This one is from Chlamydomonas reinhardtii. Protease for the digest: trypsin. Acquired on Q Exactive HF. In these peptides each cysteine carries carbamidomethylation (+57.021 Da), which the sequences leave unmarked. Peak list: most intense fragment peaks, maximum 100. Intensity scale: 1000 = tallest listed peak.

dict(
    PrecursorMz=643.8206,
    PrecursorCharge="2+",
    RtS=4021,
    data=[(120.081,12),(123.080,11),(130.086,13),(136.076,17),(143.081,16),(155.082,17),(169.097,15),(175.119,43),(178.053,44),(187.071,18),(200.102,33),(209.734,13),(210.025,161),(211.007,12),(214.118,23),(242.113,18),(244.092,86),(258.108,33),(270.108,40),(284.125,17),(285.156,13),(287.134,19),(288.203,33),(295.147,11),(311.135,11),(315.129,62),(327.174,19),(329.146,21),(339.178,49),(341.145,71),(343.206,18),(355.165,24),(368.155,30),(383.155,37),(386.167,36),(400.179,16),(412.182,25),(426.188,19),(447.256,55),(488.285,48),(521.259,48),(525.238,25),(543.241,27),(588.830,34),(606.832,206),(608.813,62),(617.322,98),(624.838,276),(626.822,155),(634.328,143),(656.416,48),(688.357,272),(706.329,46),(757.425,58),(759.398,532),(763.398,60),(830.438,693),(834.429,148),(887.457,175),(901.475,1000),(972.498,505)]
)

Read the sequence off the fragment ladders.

The neutral mass calculated from the precursor m/z 643.8206 and charge 2+ is 1285.627 Da.

From the C-terminus, the y series, with water plus one proton (19.018) as its origin:
y1 175.119: +156.101 = R
y2 288.203: +113.084 = L/I
y4 488.285: +200.082 = a gap (could be A + E, in either order)
y5 617.322: +129.037 = E
y6 688.357: +71.035 = A
y7 759.398: +71.041 = A
y8 830.438: +71.040 = A
y9 901.475: +71.037 = A
y10 972.498: +71.023 = A
The whole peptide (MH+) lies 314.14 above the last y ion, matching a gap (could be Q + W, in either order)

b series, read from the N-terminus, beginning at a proton (1.007):
b? 244.092: +243.085 = a gap (could be D + Q, or E + N, or G + W, in either order)
b? 315.129: +71.037 = A
b? 386.167: +71.038 = A

Reading, N- to C-terminus: [243.085]AAAAAAE[200.082]LR (unresolved stretches are given as masses). L is written for L/I.

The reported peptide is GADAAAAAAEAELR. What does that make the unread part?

The gap of 243.085 is GAD, calculated 243.086.
The gap of 200.082 is AE, calculated 200.080.
Whole peptide: calculated 1285.626 Da, measured 1285.627.

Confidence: 99%
Fragment ions:
ion	m/z
y1	175.119
y2	288.203
y4	488.285
y5	617.322
y6	688.357
y7	759.398
y8	830.438
y9	901.475
y10	972.498
b3	244.092
b4	315.129
b5	386.167
b5-H2O	368.155
a4	287.134
internal AA	143.081
internal AD	187.071
internal AAA	214.118
internal ADA	258.108
internal AAAA	285.156
internal ADAA	329.146